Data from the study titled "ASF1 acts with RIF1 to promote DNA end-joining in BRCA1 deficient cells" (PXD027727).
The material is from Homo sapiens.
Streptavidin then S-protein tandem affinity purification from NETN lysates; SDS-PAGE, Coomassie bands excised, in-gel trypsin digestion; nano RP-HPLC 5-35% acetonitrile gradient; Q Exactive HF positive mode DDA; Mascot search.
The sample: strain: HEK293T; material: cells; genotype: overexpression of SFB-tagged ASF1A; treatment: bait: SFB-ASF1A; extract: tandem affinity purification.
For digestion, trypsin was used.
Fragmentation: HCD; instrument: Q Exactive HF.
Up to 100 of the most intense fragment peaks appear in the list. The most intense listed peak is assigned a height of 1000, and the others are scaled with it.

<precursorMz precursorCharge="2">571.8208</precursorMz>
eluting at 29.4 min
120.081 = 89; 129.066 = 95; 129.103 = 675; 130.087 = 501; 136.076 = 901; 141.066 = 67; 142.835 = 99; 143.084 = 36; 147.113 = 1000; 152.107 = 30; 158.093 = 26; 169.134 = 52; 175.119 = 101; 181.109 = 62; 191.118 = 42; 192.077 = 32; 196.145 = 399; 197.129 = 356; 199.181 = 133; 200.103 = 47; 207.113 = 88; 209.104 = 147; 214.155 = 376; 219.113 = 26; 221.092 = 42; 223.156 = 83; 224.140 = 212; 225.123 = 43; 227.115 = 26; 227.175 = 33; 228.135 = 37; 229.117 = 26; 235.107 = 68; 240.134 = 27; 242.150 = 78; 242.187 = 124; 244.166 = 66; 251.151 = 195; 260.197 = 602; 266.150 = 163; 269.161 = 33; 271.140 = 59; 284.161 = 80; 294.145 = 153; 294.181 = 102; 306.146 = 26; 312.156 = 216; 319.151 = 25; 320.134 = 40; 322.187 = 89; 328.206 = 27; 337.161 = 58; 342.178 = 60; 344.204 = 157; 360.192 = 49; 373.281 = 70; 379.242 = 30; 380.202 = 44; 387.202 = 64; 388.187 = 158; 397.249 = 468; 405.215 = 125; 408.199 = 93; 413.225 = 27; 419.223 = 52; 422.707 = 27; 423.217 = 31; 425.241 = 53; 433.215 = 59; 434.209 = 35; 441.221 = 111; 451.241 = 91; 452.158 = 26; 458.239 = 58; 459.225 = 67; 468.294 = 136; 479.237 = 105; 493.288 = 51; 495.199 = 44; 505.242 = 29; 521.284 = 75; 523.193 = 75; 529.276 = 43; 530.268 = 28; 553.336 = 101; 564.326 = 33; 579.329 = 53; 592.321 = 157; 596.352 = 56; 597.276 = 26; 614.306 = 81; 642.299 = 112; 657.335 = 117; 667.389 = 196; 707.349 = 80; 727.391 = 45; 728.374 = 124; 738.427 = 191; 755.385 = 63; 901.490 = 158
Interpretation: QLYAAQAHLK (confident)
Formula: C52H83N15O14 | Precursor mass error: +2.3 ppm | Backbone bonds with an ion: 7 of 9 | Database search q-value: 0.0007 | Source protein: Nuclear autoantigenic sperm protein (NASP, P49321) | Location: 538-547 | Species: Homo sapiens | Peptide ends: one end was not made by the enzyme | Order not shown by the fragments: Q1-L2, A7-H8
Fragment matches:
mz,ion
147.113,y1
136.076,Y immonium
129.103,y1-18
260.197,y2
130.087,y1-17
214.155,a2
224.140,b2-18
667.389,y6
251.151,HL internal
738.427,y7
388.187,b3-17
901.490,y8
209.104,AH internal
468.294,y4
405.215,b3
242.187,y2-18
728.374,b7-18
657.335,b6-18
408.199,AQAH internal
322.187,AHL internal
207.113,YA-28 internal
223.156,HL-28 internal
242.150,b2
235.107,YA internal
459.225,b4-17
387.202,b3-18
181.109,AH-28 internal
342.178,AAQA internal
271.140,AAQ internal
458.239,b4-18
337.161,QAH internal
596.352,y5
579.329,y5-17
200.103,AQ internal
225.123,b2-17
529.276,b5-18
306.146,YAA internal